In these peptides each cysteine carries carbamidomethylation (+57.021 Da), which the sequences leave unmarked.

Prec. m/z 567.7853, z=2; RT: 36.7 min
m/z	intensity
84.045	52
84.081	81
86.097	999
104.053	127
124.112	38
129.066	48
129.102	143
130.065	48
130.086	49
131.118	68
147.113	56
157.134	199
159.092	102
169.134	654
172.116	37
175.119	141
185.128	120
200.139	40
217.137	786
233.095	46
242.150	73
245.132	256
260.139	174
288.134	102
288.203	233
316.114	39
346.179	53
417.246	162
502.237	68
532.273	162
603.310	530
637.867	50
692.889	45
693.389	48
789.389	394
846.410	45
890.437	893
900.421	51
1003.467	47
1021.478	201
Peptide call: IMTWADEIR
Match confidence: 0.99
PTMs: none
Formula: C50H79N13O15S
Calculated monoisotopic mass: 1133.5539 Da
Precursor mass error: +1.9 ppm
Bond coverage: 8 of 8
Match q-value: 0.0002
From protein: Pyruvate, phosphate dikinase (ppdK, B0MAG9)
Position in protein: 524-532
Neutral mass: 1133.556 Da
Peak assignments: immonium L/I 86.097 | y(7) 890.437 | a(2) 217.137 | y(5) 603.310 | y(6) 789.389 | b(2) 245.132 | y(2) 288.203 | y(8) 1021.478 | TW-CO internal 260.139 | y(4) 532.273 | y(3) 417.246 | y(1) 175.119 | immonium M 104.053 | TW internal 288.134 | immonium W 159.092 | y(8)-H2O++ 502.237 | b(3) 346.179 | immonium E-H2O 84.045 | y(8)-H2O 1003.467 | MT internal 233.095 | ADE internal 316.114

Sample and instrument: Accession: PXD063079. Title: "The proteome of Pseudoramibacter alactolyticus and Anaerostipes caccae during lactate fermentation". Species in the dataset: Anaerostipes caccae and Pseudoramibacter alactolyticus. Digestion was done with trypsin. Fragment spectra were generated by HCD and measured on Q Exactive.